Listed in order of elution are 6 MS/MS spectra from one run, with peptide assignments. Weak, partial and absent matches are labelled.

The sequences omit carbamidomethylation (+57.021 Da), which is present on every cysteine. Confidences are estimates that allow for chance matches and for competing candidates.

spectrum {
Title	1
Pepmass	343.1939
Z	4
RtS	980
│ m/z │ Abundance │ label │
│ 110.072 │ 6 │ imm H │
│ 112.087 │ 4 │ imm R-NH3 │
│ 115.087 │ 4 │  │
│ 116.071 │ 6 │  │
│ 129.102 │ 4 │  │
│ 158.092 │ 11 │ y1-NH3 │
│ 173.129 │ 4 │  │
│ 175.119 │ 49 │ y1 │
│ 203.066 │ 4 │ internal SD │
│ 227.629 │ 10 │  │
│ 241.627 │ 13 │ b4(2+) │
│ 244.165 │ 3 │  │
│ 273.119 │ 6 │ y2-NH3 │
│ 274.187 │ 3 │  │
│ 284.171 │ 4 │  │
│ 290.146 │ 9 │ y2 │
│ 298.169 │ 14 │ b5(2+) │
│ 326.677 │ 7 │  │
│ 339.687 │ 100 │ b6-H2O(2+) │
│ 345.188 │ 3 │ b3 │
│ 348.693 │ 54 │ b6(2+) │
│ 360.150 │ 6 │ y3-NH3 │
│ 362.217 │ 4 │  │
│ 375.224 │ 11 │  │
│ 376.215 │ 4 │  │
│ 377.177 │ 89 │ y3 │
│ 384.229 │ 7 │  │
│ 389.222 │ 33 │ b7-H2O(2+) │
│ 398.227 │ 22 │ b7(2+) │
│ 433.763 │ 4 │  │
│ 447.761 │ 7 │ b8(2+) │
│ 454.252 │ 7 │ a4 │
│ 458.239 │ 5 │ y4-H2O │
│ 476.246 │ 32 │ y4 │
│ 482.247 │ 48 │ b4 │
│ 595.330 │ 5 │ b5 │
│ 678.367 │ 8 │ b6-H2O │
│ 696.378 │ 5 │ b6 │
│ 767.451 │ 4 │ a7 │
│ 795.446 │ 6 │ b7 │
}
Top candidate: RTSHITVVVSDR, very high
Theoretical neutral mass: 1368.7474 Da
Residues whose order the peaks leave open: R1-S3

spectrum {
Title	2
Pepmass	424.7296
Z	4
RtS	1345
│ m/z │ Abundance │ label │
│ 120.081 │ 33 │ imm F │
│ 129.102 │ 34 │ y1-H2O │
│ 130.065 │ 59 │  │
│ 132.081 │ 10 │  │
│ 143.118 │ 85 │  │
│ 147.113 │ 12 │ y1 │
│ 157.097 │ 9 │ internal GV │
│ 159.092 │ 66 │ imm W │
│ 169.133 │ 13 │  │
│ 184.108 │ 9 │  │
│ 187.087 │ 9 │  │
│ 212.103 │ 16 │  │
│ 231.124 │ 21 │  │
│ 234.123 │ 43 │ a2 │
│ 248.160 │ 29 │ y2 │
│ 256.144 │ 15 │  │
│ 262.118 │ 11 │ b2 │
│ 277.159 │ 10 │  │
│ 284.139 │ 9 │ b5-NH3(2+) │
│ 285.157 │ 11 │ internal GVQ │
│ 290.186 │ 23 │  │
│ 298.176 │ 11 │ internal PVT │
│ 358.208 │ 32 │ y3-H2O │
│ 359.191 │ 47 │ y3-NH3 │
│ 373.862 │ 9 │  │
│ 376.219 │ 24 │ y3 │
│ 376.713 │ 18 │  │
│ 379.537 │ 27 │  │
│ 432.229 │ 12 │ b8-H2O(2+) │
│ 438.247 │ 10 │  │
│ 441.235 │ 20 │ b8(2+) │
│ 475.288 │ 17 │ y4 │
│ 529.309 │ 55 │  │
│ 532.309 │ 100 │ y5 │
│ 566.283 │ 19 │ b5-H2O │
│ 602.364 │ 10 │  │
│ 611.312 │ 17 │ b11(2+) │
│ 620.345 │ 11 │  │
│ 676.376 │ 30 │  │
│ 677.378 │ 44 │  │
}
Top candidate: NFGKHPVTPWGVQTK, very high
Theoretical neutral mass: 1694.8893 Da
Residues whose order the peaks leave open: N1-F2, G3-T8, P9-W10

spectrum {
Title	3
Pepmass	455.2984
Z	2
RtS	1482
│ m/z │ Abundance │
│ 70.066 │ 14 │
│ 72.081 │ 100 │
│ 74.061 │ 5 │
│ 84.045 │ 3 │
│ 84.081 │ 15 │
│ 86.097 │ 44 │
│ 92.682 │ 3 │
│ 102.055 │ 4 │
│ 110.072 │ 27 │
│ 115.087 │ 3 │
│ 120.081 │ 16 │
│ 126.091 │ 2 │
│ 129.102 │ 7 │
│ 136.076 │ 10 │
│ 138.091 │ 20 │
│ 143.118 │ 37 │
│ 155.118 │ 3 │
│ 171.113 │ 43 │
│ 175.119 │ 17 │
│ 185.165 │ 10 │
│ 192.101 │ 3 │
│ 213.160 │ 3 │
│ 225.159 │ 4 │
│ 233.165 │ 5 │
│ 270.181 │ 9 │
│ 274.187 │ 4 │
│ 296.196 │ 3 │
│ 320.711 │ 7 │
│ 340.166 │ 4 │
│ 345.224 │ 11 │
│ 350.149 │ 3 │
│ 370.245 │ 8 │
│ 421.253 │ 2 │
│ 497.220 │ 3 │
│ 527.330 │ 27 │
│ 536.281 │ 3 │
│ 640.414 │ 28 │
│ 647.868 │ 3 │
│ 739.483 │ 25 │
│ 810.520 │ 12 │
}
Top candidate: unassigned

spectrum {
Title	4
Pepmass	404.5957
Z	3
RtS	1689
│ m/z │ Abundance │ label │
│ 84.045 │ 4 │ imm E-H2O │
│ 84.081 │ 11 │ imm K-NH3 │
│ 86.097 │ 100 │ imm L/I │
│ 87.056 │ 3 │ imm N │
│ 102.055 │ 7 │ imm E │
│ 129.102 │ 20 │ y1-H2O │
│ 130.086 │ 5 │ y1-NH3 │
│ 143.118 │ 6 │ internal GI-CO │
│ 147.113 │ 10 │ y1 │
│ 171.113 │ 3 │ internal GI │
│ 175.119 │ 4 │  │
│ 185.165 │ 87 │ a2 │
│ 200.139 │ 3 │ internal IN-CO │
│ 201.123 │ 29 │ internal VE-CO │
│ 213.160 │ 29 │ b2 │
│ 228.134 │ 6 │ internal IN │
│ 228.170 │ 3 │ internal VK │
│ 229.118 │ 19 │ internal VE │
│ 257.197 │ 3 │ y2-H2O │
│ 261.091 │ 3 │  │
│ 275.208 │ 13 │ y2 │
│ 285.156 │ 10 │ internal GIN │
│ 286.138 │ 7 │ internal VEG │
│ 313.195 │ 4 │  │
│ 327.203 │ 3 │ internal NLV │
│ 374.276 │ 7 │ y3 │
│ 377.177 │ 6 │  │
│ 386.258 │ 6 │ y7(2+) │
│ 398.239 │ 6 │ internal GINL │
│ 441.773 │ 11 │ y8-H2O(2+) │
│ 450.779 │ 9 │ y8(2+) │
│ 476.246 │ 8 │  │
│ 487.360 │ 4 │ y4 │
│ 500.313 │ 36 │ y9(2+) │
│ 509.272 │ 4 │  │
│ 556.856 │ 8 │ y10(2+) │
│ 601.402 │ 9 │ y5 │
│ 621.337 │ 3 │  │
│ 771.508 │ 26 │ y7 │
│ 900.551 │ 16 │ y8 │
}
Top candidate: VIVEGINLVKK, very high
Theoretical neutral mass: 1210.7649 Da
Residues whose order the peaks leave open: G5-I6

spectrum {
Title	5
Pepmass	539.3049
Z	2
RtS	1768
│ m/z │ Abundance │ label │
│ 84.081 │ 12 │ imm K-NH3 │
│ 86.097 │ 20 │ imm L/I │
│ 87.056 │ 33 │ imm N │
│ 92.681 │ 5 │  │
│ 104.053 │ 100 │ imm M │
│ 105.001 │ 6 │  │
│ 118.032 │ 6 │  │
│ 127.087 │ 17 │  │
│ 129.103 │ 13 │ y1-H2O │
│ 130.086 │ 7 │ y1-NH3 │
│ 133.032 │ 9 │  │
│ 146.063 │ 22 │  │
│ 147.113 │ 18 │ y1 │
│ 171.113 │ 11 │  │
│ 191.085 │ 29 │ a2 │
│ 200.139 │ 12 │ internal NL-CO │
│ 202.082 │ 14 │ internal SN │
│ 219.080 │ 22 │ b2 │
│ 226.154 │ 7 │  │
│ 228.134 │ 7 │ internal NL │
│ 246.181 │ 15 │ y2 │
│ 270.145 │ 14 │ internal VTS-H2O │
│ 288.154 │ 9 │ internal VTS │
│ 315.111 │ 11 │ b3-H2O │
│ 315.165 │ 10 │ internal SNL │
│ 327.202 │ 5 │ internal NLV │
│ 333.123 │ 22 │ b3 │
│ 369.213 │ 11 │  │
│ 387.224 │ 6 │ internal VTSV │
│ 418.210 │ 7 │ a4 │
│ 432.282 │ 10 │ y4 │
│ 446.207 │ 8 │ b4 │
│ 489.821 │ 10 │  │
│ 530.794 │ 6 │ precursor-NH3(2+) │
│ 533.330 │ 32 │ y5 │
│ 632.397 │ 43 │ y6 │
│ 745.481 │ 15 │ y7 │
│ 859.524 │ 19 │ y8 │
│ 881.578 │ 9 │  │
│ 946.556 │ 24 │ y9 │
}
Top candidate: MSNLVTSVVK, very high
Theoretical neutral mass: 1076.5900 Da
Residues whose order the peaks leave open: S7-V8

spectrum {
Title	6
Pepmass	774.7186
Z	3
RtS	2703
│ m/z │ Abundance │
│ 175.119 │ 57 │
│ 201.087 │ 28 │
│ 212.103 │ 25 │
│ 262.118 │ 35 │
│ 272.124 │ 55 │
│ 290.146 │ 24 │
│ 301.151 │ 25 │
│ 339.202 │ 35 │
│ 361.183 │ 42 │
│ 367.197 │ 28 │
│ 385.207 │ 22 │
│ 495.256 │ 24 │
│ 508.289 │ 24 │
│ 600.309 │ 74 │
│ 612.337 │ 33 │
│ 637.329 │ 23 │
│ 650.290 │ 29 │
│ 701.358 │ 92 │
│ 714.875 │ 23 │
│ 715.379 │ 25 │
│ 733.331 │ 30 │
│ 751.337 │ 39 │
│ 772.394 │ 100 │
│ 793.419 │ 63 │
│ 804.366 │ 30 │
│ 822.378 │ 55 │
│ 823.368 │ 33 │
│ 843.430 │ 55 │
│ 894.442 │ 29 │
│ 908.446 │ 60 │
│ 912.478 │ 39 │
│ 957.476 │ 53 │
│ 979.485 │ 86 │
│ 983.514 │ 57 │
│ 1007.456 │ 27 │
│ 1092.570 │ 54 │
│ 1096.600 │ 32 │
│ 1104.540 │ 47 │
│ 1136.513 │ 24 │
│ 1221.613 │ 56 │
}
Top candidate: unidentified
Part of the spectrum fits: GATVELADGVEGYLR, 2+, precursor 775.40. Ions: y1 175.12, y4 508.29, y5 637.33, y7 793.42, y8 908.45, y9 979.49, y10 1092.57, y11 1221.61

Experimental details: Conditions of this sample: method: data-dependent acquisition. Protease: trypsin. Fragmentation by HCD.